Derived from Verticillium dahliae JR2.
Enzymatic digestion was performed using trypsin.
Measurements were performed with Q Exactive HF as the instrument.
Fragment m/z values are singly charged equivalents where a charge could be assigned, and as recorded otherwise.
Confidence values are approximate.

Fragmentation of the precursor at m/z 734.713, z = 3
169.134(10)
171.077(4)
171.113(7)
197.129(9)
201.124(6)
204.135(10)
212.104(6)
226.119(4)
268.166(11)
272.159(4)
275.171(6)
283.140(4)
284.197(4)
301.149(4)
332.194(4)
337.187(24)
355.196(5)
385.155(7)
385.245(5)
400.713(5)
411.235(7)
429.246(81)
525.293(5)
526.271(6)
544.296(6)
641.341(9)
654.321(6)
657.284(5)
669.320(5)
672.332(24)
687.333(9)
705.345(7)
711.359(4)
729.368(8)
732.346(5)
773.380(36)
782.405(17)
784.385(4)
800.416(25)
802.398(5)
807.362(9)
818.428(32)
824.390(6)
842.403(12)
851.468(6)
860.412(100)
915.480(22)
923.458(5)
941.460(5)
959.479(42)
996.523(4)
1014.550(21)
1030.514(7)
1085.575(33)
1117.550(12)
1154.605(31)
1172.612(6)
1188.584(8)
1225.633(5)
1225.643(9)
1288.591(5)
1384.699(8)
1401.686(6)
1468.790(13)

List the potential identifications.
1) IGLTSSSTAPVASAVSTENPGAGK (99%)

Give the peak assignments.
int. PV-CO	169.134
b2	171.113
int. PV	197.129
y2	204.135
int. NP	212.104
int. PGA	226.119
int. APV	268.166
int. GLT	272.159
y3	275.171
int. PGAG	283.140
b3	284.197
y4	332.194
int. PVAS	355.196
b4	385.245
y5	429.246
y7-H2O	654.321
y7	672.332
y8	773.380
b9-H2O	800.416
b9	818.428
y9-H2O	842.403
y9	860.412
b10	915.480
y10	959.479
b11	1014.550
y11	1030.514
b12	1085.575
y12	1117.550
b13-H2O	1154.605
b13	1172.612
y13	1188.584
b14-H2O	1225.643
y15	1384.699

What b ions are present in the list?
b2, b3, b4, b9, b10, b11, b12 and b13.